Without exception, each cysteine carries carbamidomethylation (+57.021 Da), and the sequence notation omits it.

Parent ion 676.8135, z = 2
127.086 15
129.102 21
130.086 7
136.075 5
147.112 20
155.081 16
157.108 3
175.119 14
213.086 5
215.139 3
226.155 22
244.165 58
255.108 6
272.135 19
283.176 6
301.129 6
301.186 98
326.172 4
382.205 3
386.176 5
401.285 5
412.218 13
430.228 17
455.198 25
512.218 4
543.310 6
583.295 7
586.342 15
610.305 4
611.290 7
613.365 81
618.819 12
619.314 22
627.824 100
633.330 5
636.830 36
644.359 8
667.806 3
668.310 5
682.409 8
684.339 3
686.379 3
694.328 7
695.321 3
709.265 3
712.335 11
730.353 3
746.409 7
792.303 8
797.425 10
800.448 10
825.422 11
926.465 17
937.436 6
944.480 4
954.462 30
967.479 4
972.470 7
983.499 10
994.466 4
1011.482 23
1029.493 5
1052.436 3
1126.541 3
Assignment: RDNS[+79.9663]GVTLEGPK, probability 0.99
Modified residues: phosphorylation on S4
Precursor mass error: -0.6 ppm
Bond coverage: 9 of 11
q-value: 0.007
Fragment matches:
127.09: internal-GP-28
129.10: y(1)-18
130.09: y(1)-17
147.11: y(1)
155.08: internal-GP
215.14: internal-TL
226.16: y(2)-18
244.17: y(2)
255.11: b(2)-17
272.14: b(2)
283.18: y(3)-18
301.19: y(3)
386.18: b(3)
412.22: y(4)-18
430.23: y(4)
455.20: b(4)-98
512.22: b(5)-98
543.31: y(5)
611.29: b(6)-98
627.82: precursor-98^2+
644.36: y(6)
667.81: precursor-18^2+
668.31: precursor-18^2+ isotope
709.27: b(6)
712.34: b(7)-98
792.30: b(7)-18
800.45: y(8)
825.42: b(8)-98
954.46: b(9)-98
1011.48: b(10)-98
1052.44: b(9)

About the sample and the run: This sample is of Arabidopsis thaliana origin. The digestion used trypsin. Instrument used: Q Exactive HF. Fragmentation used: HCD.